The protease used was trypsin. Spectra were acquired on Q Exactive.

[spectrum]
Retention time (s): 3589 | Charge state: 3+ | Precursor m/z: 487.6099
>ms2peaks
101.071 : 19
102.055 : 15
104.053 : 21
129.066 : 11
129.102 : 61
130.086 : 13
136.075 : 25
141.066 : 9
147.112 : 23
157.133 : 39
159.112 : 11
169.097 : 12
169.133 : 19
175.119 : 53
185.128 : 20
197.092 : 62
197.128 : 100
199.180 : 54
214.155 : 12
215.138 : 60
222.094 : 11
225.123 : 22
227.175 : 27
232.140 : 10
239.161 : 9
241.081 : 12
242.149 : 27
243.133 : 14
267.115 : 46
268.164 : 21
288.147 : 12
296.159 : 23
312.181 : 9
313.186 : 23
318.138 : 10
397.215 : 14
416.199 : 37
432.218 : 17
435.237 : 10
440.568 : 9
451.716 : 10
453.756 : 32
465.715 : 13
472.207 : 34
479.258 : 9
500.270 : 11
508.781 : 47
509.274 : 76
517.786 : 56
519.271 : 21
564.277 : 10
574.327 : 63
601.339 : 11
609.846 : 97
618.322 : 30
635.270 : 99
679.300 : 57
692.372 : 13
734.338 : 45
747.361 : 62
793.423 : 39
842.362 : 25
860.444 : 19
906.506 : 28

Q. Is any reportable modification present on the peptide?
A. Modified: yes (carbamidomethylation on C10).

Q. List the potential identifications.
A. ELALQITKEC[+57.0215]KK
Match confidence: 99%

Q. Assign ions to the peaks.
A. 101.071 = Q immonium, 102.055 = a1, 129.102 = y1-H2O, 130.086 = y1-NH3, 147.112 = y1, 215.138 = a2, 225.123 = b2-H2O, 243.133 = b2, 296.159 = b3-H2O, 313.186 = int. ALQ, 397.215 = y6^2, 435.237 = y3, 453.756 = y7^2, 508.781 = y8-H2O^2, 509.274 = y8-NH3^2, 517.786 = y8^2, 564.277 = y4, 574.327 = y9^2, 609.846 = y10^2, 692.372 = y5, 793.423 = y6, 906.506 = y7

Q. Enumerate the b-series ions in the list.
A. b2.

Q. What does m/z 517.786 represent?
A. The peak at m/z 517.786 comes from y8^2, that is, the last 8 residues (QITKECKK), charge 2+.

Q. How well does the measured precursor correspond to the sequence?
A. We calculate m/z 487.6096, so the error is +0.7 ppm.